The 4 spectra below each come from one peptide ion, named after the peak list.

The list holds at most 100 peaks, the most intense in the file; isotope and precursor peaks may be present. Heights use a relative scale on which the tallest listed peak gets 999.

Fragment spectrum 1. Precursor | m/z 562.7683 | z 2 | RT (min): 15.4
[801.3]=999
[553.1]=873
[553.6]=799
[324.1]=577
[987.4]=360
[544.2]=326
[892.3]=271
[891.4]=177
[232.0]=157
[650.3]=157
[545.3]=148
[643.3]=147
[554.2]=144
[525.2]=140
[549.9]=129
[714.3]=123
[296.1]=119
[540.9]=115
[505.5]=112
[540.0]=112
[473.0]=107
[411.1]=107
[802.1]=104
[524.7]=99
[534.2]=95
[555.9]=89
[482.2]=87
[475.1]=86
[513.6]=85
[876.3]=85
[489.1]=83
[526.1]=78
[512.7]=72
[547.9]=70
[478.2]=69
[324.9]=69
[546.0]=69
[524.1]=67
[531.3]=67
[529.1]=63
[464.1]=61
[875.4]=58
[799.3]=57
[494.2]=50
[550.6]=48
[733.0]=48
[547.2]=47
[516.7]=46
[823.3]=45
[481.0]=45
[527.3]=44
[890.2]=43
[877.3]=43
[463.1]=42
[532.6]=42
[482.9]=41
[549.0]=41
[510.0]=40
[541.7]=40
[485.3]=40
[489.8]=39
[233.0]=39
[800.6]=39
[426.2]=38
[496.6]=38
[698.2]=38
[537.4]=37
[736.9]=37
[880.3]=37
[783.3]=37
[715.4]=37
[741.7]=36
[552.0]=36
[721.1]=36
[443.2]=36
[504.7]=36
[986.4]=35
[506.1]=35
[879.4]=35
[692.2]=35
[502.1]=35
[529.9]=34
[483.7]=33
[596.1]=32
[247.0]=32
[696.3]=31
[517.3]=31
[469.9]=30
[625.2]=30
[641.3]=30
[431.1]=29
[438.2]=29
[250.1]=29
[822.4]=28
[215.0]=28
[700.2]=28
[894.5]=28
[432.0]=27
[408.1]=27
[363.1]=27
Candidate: HWSAPAPQCK - 0.99
Calculated monoisotopic mass: 1123.5233 Da; Backbone bonds with an ion: 6 of 9; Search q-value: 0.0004
Labelled peaks: 232.0 [y2-H2O]; 250.1 [y2]; 296.1 [a2]; 324.1 [b2]; 411.1 [b3]; 464.1 [b4-H2O]; 475.1 [y4]; 482.2 [b4]; 553.6 [p-H2O++]; 643.3 [y6]; 650.3 [b6]; 714.3 [y7]; 715.4 [y7 isotope]; 783.3 [y8-H2O]; 801.3 [y8]; 875.4 [b8]; 987.4 [y9]

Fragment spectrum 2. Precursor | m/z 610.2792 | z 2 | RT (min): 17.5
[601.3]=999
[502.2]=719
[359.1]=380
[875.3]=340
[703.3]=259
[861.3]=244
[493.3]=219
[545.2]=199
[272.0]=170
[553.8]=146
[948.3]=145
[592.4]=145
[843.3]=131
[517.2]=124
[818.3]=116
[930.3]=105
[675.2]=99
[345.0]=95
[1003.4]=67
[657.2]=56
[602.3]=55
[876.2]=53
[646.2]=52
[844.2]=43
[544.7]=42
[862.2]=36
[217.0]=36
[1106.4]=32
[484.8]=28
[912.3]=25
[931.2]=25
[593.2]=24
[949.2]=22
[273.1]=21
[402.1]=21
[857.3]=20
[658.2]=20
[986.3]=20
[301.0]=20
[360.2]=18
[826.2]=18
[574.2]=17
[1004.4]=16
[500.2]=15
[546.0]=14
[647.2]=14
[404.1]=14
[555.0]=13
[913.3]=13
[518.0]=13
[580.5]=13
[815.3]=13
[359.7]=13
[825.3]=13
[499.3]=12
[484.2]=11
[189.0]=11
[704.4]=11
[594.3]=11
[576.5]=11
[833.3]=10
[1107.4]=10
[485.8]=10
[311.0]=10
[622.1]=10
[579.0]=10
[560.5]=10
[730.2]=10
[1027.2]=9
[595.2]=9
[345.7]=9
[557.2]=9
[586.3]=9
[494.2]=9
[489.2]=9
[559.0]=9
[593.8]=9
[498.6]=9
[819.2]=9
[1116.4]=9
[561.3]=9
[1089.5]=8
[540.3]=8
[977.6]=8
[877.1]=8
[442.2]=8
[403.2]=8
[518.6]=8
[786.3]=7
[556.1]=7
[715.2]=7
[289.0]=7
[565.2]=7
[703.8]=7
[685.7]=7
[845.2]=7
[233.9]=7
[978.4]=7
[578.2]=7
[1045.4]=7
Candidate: ICQGDGTWSPR - 0.99
Calculated monoisotopic mass: 1218.5452 Da; Backbone bonds with an ion: 9 of 10; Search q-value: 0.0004
Labelled peaks: 217.0 [b2]; 272.0 [y2]; 345.0 [b3]; 359.1 [y3]; 402.1 [b4]; 403.2 [b4 isotope]; 493.3 [y9-H2O++]; 502.2 [y9++]; 517.2 [b5]; 518.0 [b5 isotope]; 544.7 [y10-H2O++]; 545.2 [y4]; 546.0 [y4 isotope]; 553.8 [y10++]; 601.3 [p-H2O++]; 646.2 [y5]; 647.2 [y5 isotope]; 657.2 [b7-H2O]; 675.2 [b7]; 703.3 [y6]; 818.3 [y7]; 819.2 [y7 isotope]; 843.3 [b8-H2O]; 857.3 [y8-H2O]; 861.3 [b8]; 862.2 [b8 isotope]; 875.3 [y8]; 876.2 [y8 isotope]; 930.3 [b9-H2O]; 931.2 [b9-H2O isotope]; 948.3 [b9]; 949.2 [b9 isotope]; 986.3 [y9-NH3]; 1003.4 [y9]; 1004.4 [y9 isotope]; 1106.4 [y10]; 1107.4 [y10 isotope]

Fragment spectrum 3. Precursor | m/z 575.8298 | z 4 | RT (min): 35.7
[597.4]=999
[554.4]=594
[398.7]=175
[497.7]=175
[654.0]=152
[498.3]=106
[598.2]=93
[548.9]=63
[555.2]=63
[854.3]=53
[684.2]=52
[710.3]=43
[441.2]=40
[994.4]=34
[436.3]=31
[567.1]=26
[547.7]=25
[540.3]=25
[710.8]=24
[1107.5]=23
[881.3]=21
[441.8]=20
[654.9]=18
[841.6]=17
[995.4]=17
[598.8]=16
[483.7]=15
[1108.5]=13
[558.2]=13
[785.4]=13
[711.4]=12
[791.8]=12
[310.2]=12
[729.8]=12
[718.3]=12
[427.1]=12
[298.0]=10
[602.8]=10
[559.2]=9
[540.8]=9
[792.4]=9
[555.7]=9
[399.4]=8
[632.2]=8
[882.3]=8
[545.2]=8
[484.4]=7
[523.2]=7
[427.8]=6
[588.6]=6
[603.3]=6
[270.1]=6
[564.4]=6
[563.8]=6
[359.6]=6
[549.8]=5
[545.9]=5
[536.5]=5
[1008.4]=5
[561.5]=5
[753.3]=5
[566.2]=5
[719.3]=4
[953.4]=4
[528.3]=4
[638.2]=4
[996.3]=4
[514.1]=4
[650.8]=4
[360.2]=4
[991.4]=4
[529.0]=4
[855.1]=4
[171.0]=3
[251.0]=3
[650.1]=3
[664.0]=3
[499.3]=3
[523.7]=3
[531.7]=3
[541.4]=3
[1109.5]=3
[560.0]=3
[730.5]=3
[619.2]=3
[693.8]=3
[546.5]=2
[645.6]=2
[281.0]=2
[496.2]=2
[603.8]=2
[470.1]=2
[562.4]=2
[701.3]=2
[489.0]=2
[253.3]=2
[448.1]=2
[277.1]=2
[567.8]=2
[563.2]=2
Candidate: LHRPDVYLLPPAREQLNLR - 0.90
Calculated monoisotopic mass: 2299.2913 Da; Backbone bonds with an ion: 5 of 18; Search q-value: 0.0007
Labelled peaks: 398.7 [y10+++]; 436.3 [y11+++]; 441.2 [b7++]; 497.7 [b8++]; 548.9 [y9++]; 554.4 [b9++]; 597.4 [y10++]; 654.0 [y11++]; 684.2 [y17+++]; 710.3 [y12++]; 881.3 [b7]; 882.3 [b7 isotope]; 994.4 [b8]; 995.4 [b8 isotope]; 1107.5 [b9]; 1108.5 [b9 isotope]

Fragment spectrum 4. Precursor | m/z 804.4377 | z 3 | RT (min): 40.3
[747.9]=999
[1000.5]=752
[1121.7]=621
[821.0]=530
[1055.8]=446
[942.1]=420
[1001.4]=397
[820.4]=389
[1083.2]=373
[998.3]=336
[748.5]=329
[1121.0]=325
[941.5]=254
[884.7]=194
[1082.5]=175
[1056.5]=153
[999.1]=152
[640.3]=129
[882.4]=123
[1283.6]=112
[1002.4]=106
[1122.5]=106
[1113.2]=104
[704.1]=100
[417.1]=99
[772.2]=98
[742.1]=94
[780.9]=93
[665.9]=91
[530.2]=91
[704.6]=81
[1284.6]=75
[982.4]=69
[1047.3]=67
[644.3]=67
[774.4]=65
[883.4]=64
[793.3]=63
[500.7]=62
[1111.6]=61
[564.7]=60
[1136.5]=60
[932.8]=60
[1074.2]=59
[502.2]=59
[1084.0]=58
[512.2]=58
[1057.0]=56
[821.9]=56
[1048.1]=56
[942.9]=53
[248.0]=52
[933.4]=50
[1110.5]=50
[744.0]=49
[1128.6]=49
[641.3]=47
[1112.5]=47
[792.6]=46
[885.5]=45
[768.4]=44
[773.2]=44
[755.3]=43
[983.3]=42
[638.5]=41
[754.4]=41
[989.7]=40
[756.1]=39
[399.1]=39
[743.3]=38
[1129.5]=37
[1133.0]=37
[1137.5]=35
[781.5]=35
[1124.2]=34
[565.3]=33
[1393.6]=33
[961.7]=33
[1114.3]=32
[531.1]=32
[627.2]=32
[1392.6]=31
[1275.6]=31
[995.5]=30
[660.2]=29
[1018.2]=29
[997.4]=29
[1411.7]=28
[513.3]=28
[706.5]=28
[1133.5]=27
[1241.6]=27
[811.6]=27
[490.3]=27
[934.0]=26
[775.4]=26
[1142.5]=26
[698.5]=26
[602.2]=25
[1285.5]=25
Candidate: AVMDINKPGPLFKPENGLLETK - 0.99
Calculated monoisotopic mass: 2410.2930 Da; Backbone bonds with an ion: 13 of 21; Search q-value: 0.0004
Labelled peaks: 248.0 [y2]; 399.1 [b4-H2O]; 417.1 [b4]; 490.3 [y4]; 530.2 [b5]; 531.1 [b5 isotope]; 638.5 [y11++]; 644.3 [b6]; 665.9 [y18+++]; 704.1 [y19+++]; 706.5 [b13++]; 747.9 [y20+++]; 772.2 [b7]; 773.2 [b7 isotope]; 774.4 [y7]; 775.4 [y7 isotope]; 780.9 [y21+++]; 820.4 [y15++]; 884.7 [y16++]; 941.5 [y17++]; 998.3 [y18++]; 1000.5 [y9]; 1001.4 [y9 isotope]; 1055.8 [y19++]; 1082.5 [b20++]; 1110.5 [y10-H2O]; 1121.0 [y20++]; 1128.6 [y10]; 1129.5 [y10 isotope]; 1136.5 [b11]; 1137.5 [b11 isotope]; 1275.6 [y11]; 1283.6 [b12]; 1284.6 [b12 isotope]; 1411.7 [b13]

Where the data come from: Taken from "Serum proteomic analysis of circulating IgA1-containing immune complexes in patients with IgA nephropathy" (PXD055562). The sample comes from Homo sapiens. The proteins were cleaved with trypsin. Run on LTQ Orbitrap Velos. Fragments were measured at unit resolution, so match them within 0.5 m/z.